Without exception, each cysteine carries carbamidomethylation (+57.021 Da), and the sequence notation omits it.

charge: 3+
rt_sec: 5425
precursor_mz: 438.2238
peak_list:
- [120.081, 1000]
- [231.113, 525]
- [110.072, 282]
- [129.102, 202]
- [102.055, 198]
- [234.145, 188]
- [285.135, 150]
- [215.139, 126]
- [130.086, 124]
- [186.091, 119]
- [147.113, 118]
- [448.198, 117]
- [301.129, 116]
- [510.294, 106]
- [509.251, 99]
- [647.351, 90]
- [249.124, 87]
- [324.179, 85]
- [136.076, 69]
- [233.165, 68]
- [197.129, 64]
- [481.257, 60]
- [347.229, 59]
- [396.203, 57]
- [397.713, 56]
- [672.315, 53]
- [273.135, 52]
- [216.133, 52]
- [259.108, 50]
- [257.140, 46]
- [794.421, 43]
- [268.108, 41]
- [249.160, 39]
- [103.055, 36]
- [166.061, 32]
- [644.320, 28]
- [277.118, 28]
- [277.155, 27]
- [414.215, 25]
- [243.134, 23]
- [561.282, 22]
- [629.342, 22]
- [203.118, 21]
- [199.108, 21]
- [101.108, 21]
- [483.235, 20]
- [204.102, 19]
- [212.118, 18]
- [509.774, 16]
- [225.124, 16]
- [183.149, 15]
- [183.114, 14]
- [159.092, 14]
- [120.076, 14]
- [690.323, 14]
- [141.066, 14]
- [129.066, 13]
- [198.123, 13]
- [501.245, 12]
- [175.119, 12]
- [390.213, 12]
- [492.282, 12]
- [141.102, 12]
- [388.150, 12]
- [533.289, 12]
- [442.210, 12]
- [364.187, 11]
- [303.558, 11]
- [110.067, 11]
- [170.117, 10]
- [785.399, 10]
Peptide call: EFELFHYLSK [0.99]
Modified residues: none
Monoisotopic mass: 1311.6499 Da
Intensity explained: 71%
Cleavages seen: 7 of 9
Matched peaks: 147.113 -> y1+; 234.145 -> y2+; 347.229 -> y3+; 510.294 -> y4+; 647.351 -> y5+; 324.179 -> y5++; 794.421 -> y6+; 397.713 -> y6++; 277.118 -> b2+; 129.102 -> y1-H2O+; 130.086 -> y1-NH3+; 216.133 -> y2-H2O+; 492.282 -> y4-H2O+; 629.342 -> y5-H2O+; 509.774 -> y8-H2O++; 259.108 -> b2-H2O+; 388.150 -> b3-H2O+; 102.055 -> a1+; 249.124 -> a2+; 215.139 -> int(EL-CO); 225.124 -> int(EL-H2O); 243.134 -> int(EL); 249.160 -> int(YL-CO); 257.140 -> int(FH-CO); 273.135 -> int(HY-CO); 277.155 -> int(YL); 285.135 -> int(FH); 301.129 -> int(HY); 364.187 -> int(YLS); 414.215 -> int(HYL); 448.198 -> int(FHY); 501.245 -> int(HYLS); 561.282 -> int(LFHY); 101.108 -> imm K; 110.072 -> imm H; 120.081 -> imm F; 136.076 -> imm Y

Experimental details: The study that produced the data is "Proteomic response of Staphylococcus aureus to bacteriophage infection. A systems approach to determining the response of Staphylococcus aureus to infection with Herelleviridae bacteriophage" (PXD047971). Sampled organism(s): Staphylococcus aureus. Conditions of this sample: strain: SA191REV (sequence type 239); material: cells; medium: LB. Protein cleavage by trypsin. Data were collected on Q Exactive HF.